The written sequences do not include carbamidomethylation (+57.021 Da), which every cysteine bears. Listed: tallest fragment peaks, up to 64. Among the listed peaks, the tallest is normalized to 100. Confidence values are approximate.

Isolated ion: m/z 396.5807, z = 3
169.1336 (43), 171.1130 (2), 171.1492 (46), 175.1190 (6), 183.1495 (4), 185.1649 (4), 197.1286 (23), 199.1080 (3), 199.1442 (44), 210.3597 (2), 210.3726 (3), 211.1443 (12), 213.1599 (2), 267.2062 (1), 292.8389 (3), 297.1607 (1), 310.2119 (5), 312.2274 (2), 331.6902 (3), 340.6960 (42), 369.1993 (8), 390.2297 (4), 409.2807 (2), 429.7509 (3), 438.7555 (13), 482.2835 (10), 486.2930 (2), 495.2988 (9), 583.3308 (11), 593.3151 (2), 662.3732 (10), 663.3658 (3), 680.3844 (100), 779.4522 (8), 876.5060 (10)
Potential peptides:
  VVIPVPTLGHR - confident
PTMs: none | Chemical formula: C55H94N16O13 | Bonds covered: 8 of 10 | Taxon: Homo sapiens | Observed mass: 1186.720 Da | Order taken from the database: G9-H10
Ion assignments:
169.1336 43 PV-CO internal
171.1130 2 LG internal
171.1492 46 a2
175.1190 6 y1
183.1495 4 IP-CO internal
185.1649 4 VI-CO internal
197.1286 23 PV internal
199.1080 3 PT internal
199.1442 44 b2
210.3597 2 n/a
210.3726 3 n/a
211.1443 12 IP internal
213.1599 2 VI internal
267.2062 1 n/a
292.8389 3 y8^3+
297.1607 1 n/a
310.2119 5 VIP internal
312.2274 2 b3
331.6902 3 y6-H2O^2+
340.6960 42 y6^2+
369.1993 8 y3
390.2297 4 y7^2+
409.2807 2 b4
429.7509 3 y8-H2O^2+
438.7555 13 y8^2+
482.2835 10 y4
486.2930 2 y9-H2O^2+
495.2988 9 y9^2+
583.3308 11 y5
593.3151 2 n/a
662.3732 10 y6-H2O
663.3658 3 n/a
680.3844 100 y6
779.4522 8 y7
876.5060 10 y8

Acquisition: Sample from Homo sapiens. Recorded for this sample: strain: U2OS; material: cells; method: Q Exactive HF; fraction: F6. The sample was digested using trypsin. The fragments were produced by HCD.